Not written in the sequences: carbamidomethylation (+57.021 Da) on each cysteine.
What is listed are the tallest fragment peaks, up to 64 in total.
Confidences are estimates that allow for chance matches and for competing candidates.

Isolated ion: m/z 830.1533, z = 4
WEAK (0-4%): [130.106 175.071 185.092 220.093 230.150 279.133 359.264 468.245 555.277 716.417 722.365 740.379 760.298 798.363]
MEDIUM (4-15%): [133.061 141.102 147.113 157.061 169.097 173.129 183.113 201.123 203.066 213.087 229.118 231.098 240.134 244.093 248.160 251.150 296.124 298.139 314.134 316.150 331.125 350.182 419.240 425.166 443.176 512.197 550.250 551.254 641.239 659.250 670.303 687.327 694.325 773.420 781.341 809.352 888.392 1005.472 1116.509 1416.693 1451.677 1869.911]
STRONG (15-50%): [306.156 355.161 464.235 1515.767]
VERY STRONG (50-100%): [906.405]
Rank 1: PAHLGQNGVQREEVPAADLSDQVPDTESETK (confidence 90%)
Modified residues: none
Elemental formula: C138H221N41O54
Monoisotopic mass: 3316.5808 Da
Bonds covered: 13 of 30
Peak annotations: {"a2": 141.102, "y1": 147.113, "b2": 169.097, "internal-LS-CO": 173.129, "internal-SD-CO": 175.071, "internal-LS-H2O": 183.113, "internal-PD-CO": 185.092, "internal-LS": 201.123, "internal-SD": 203.066, "internal-PD": 213.087, "internal-EV": 229.118, "y2-H2O": 230.150, "internal-TE": 231.098, "internal-PAA": 240.134, "internal-DQ": 244.093, "y2": 248.160, "internal-HL": 251.150, "internal-PDT-H2O": 296.124, "internal-DLS-H2O": 298.139, "b3": 306.156, "internal-PDT": 314.134, "internal-DLS": 316.150, "internal-SDQ": 331.125, "internal-PAAD": 355.161, "b4": 419.240, "internal-PDTE": 443.176, "y4": 464.235, "internal-PAADL": 468.245, "internal-PAADLS": 555.277, "internal-PDTESE": 659.250, "y6": 694.325, "y7": 809.352, "y8-H2O": 888.392, "y8": 906.405, "y9": 1005.472, "y10-NH3": 1116.509, "b13": 1416.693, "b14": 1515.767, "b18": 1869.911}

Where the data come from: This sample is of Equus caballus origin. The sample: material: synovial fluid; health: healthy; collection: post mortem, abattoir; extract: ProteoMiner low-abundance protein enrichment, on-bead tryptic digest. Proteins were digested with trypsin. The instrument used was Q Exactive.